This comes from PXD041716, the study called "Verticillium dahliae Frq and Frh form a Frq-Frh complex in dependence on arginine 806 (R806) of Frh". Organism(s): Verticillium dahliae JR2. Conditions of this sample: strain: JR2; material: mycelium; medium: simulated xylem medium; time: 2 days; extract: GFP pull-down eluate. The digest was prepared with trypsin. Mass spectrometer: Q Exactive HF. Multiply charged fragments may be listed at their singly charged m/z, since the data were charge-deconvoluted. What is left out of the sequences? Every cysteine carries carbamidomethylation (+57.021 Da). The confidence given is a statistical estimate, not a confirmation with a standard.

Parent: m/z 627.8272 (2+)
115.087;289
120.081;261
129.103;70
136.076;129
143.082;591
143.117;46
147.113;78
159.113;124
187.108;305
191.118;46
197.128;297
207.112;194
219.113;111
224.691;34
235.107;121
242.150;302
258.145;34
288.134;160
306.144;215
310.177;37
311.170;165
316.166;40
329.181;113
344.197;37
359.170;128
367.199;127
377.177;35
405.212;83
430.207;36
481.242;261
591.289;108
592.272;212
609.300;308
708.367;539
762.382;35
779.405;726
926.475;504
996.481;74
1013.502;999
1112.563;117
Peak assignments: 147.113 is y_1, 310.177 is y_2, 367.199 is y_3, 481.242 is y_4, 609.300 is y_5, 708.367 is y_6, 779.405 is y_7, 926.475 is y_8, 1013.502 is y_9, 1112.563 is y_10, 143.082 is b_2, 242.150 is b_3, 329.181 is b_4, 129.103 is y_1-H2O, 592.272 is y_5-NH3, 762.382 is y_7-NH3, 996.481 is y_9-NH3, 311.170 is b_4-H2O, 115.087 is a_2, 159.113 is VS-CO internal, 187.108 is VS internal, 191.118 is FA-CO internal, 207.112 is SF-CO internal, 219.113 is FA internal, 235.107 is SF internal, 258.145 is AVS internal, 288.134 is SFA-H2O internal, 306.144 is SFA internal, 405.212 is AVSF internal, 120.081 is F immonium, 136.076 is Y immonium
Hits:
1) AAVSFAVQNGYK (0.99)
Calculated monoisotopic mass: 1253.6404 Da | Precursor error: -0.5 ppm | Matched intensity: 91% | Bonds covered: 10 of 11 | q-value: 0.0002 | Protein: NADP-dependent oxidoreductase domain-containing protein (BJF96_g9469, A0A2J8DSQ4) | Residues: 31-42 | Measured neutral mass: 1253.640 Da | Residues the ladder does not order: none